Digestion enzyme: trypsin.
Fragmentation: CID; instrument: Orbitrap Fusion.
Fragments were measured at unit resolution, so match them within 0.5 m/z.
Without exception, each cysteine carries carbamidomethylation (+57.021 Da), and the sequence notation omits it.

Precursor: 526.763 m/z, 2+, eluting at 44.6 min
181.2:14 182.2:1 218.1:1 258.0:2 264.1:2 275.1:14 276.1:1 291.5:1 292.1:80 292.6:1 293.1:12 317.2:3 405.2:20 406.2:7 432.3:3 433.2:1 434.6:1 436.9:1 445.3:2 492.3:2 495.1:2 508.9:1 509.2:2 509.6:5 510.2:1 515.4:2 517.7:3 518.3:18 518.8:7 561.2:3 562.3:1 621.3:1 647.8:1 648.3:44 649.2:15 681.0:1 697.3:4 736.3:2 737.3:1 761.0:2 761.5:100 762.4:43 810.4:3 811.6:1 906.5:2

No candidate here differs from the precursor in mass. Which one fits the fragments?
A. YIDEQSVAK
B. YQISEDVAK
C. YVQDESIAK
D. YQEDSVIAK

Answer B: YQISEDVAK.

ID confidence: confident
Interpreted peaks: y2 (218.1); y3 (317.2); y4 (432.3); y5 (561.2); y6 (648.3); y7 (761.5); y8^2+ (445.3); b2 (292.1); b3 (405.2); b4 (492.3); b5 (621.3); b6 (736.3); b2-NH3 (275.1); a2 (264.1); p-H2O^2+ (517.7); b3 isotope (406.2); y4 isotope (433.2); y6 isotope (649.2); b6 isotope (737.3); y7 isotope (762.4)